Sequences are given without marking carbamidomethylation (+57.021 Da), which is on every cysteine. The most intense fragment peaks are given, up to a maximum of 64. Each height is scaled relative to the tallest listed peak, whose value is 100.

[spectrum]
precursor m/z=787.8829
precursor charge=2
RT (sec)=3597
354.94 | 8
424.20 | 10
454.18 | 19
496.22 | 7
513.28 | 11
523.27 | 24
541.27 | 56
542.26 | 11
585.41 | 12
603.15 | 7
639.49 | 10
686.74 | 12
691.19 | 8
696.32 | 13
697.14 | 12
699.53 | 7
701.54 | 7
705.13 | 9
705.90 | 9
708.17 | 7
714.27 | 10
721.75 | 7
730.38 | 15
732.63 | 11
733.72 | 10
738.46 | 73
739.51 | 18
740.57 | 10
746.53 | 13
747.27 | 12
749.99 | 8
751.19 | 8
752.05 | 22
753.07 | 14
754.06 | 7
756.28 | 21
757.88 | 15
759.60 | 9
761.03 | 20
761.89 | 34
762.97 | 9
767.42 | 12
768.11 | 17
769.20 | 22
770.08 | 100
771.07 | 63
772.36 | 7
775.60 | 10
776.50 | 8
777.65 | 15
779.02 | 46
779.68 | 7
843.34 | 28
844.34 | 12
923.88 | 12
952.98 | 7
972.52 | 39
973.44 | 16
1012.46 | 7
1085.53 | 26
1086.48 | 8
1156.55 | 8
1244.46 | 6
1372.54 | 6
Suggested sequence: TTSEALESFDYIAK (very high)
Modifications: none | Elemental formula: C70H107N15O26 | Calculated mass: 1573.7512 Da | Explained intensity: 24% | Bonds covered: 7 of 13 | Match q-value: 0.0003
Labelled peaks: 585.41 [b6-18]; 603.15 [b6]; 686.74 [y12^2+]; 714.27 [b7-18]; 756.28 [y6]; 779.02 [p-18^2+]; 843.34 [y7]; 844.34 [y7 isotope]; 972.52 [y8]; 973.44 [y8 isotope]; 1085.53 [y9]; 1086.48 [y9 isotope]; 1156.55 [y10]; 1244.46 [b11]; 1372.54 [y12]

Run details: The proteins were cleaved with trypsin. Fragmentation used: CID. MS2 resolution: low (0.5 m/z tolerance).